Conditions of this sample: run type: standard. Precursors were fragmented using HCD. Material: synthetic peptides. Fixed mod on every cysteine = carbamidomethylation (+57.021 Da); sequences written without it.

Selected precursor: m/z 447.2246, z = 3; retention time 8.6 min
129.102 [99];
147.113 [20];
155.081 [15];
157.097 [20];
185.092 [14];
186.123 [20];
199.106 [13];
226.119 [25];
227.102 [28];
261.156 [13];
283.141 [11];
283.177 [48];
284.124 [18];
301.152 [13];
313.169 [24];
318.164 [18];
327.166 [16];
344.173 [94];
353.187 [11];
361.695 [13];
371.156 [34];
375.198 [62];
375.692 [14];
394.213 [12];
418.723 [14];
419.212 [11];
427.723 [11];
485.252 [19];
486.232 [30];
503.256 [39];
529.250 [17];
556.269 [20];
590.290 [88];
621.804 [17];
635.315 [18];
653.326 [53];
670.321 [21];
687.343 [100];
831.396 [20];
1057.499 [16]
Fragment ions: 147.113 [y1 +K] | 261.156 [y2 +N] | 375.198 [y4 +GG] | 503.256 [y5 +Q] | 590.290 [y6 +S] | 687.343 [y7 +P] | 344.173 [y7^2] | 831.396 [y9 +GS] | 1057.499 [y11 +PE] | 529.250 [y11^2] | 621.804 [y13^2 +GK] | 155.081 [b2 +PG] | 283.177 [b3 +K] | 653.326 [b7] | 327.166 [b7^2] | 375.692 [b8^2 +P] | 419.212 [b9^2 +S] | 129.102 [y1-H2O] | 301.152 [y3-NH3] | 486.232 [y5-NH3] | 670.321 [y7-NH3] | 635.315 [b7-H2O] | 318.164 [b7-H2O^2] | 157.097 [internal SP-CO] | 185.092 [internal SP] | 186.123 [internal GK] | 199.106 [internal PE-CO] | 227.102 [internal PE] | 284.124 [internal PEG] | 371.156 [internal PEGS]
Proposed sequence: PGKPEGSPSQGGNK [very strong, 99%]
Modified residues: none
Explained intensity: 86%
Observed mass: 1338.652 Da
Residues whose order the peaks leave open: P4-E5, G6-S7